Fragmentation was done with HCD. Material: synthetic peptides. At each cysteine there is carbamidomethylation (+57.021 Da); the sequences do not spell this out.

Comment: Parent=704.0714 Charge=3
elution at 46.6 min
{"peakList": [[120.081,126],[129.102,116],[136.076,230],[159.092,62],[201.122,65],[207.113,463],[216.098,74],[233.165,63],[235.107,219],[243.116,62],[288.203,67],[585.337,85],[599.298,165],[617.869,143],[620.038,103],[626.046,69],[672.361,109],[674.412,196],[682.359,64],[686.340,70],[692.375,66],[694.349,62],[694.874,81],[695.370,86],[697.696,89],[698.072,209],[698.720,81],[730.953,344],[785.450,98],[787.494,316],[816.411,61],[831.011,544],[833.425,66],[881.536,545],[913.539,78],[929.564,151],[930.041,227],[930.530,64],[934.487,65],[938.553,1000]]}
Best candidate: AYNTSILLAHLKLSPAELR
Estimated confidence: very high
Modifications: none | Monoisotopic mass: 2109.1946 Da | Precursor mass error: -1.1 ppm | Share of listed intensity explained: 76% | Order not shown by the fragments: A1-Y2, A9-L11, P15-E17, L18-R19
Assignments:
- y2+, 288.203
- y5+, 585.337
- y6+, 672.361
- y7+, 785.450
- y8+, 913.539
- y11++, 617.869
- y12++, 674.412
- y13++, 730.953
- y14++, 787.494
- y15++, 831.011
- y16++, 881.536
- y17++, 938.553
- b2+, 235.107
- y17-H2O++, 929.564
- y17-NH3++, 930.041
- a2+, 207.113
- parent-H2O+++, 698.072
- internal SI, 201.122
- internal NT, 216.098
- immonium Y, 136.076